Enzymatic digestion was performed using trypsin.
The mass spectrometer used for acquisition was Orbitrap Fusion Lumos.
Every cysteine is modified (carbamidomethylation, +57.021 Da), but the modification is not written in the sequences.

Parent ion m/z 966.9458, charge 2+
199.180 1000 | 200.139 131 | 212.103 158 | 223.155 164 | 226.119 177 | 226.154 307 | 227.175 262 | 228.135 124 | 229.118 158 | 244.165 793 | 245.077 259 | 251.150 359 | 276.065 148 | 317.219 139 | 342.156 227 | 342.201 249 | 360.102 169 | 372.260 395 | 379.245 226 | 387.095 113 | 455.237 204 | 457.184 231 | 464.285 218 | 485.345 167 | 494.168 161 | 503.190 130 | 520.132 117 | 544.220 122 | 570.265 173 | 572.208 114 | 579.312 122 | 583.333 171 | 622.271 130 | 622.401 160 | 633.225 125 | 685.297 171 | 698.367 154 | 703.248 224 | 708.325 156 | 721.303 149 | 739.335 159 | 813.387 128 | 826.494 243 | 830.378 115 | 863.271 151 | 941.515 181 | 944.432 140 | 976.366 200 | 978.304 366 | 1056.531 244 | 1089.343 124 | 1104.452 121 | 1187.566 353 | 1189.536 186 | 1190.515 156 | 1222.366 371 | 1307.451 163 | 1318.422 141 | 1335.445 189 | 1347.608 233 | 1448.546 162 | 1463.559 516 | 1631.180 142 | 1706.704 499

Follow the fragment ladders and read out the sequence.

The precursor appears at m/z 966.9458 with charge 2+; its neutral mass is 1931.877 Da.

Reading from the C-terminal end, the y series starts at water plus a proton (19.018):
y2 244.165: +225.147 = a gap that may be K + P (this step gives no order)
y3 372.260: +128.095 = K
y4 485.345: +113.085 = L/I
y5 622.401: +137.056 = H
y7 826.494: +204.093 = a gap that may be F + G (this step gives no order)
y8 941.515: +115.021 = D
y9 1056.531: +115.016 = D
y10 1187.566: +131.035 = M
y11 1347.608: +160.042 = C(+57.02)
y(n) 1706.704: +359.096 = an open gap
Gap from the last y ion to MH+: 226.18 = maybe L/I + L/I

b series | from N-terminus | start H+ (1.007):
b2 227.175: +226.168 = maybe L/I + L/I
b3 342.201: +115.026 = D
b(n) 1448.546: +1106.345 = an open gap

b 342.201 plus y 1347.608 differs from the neutral mass plus two protons by 244.08 = a gap that may be D + E, or M(+15.99) + P (this step gives no order)

So far the sequence reads {226.168}D{244.08}CMDD{204.093}HLK{225.147}, with masses in place of the unread parts. Each L may be isoleucine.

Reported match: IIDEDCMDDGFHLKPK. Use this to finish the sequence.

Gap 226.168 -> II (226.168)
Gap 244.08 -> ED (244.070)
Gap 204.093 -> GF (204.090)
Gap 225.147 -> PK (225.148)
Total: 1931.876 Da calculated, 1931.877 Da from the precursor.

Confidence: 0.99
Peak labels: 244.165 (y2 +PK) | 372.260 (y3 +K) | 485.345 (y4 +L) | 622.401 (y5 +H) | 826.494 (y7 +GF) | 941.515 (y8 +D) | 1056.531 (y9 +D) | 1187.566 (y10 +M) | 1347.608 (y11 +C) | 1706.704 (y14 +DED) | 227.175 (b2 +II) | 342.201 (b3 +D) | 1448.546 (b12) | 226.154 (y2-H2O) | 199.180 (a2) | 342.156 (internal GFH) | 360.102 (internal DED) | 379.245 (internal HLK) | 455.237 (internal GFHL) | 457.184 (internal DGFH) | 520.132 (internal DEDC)